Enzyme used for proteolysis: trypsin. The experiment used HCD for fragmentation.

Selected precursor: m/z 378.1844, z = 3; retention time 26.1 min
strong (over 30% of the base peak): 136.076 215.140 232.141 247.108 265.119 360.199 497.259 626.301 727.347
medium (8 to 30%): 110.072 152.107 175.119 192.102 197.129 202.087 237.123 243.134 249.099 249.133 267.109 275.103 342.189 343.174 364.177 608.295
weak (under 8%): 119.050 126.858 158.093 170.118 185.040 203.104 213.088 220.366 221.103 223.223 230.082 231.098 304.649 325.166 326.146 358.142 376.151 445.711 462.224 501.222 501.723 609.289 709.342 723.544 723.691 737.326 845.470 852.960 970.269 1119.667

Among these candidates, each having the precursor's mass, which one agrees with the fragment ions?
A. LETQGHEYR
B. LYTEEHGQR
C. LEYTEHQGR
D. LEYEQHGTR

LEYTEHQGR, candidate C. Ion matches (b and y): 3 for A, 5 for B, 10 for C and 5 for D.

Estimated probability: 0.99
Labelled peaks: y1 = 175.119 | y2 = 232.141 | y3 = 360.199 | y4 = 497.259 | y4^2 = 249.133 | y5 = 626.301 | y6 = 727.347 | y6^2 = 364.177 | y7^2 = 445.711 | b2 = 243.134 | y1-17 = 158.093 | y3-18 = 342.189 | y3-17 = 343.174 | y5-18 = 608.295 | y5-18^2 = 304.649 | y6-18 = 709.342 | y8-18^2 = 501.222 | y8-17^2 = 501.723 | a2 = 215.140 | internal-TE-28 = 203.104 | internal-TE-18 = 213.088 | internal-TE = 231.098 | internal-YT-28 = 237.123 | internal-YT-18 = 247.108 | internal-EH-18 = 249.099 | internal-YT = 265.119 | internal-EH = 267.109 | immonium H = 110.072 | immonium Y = 136.076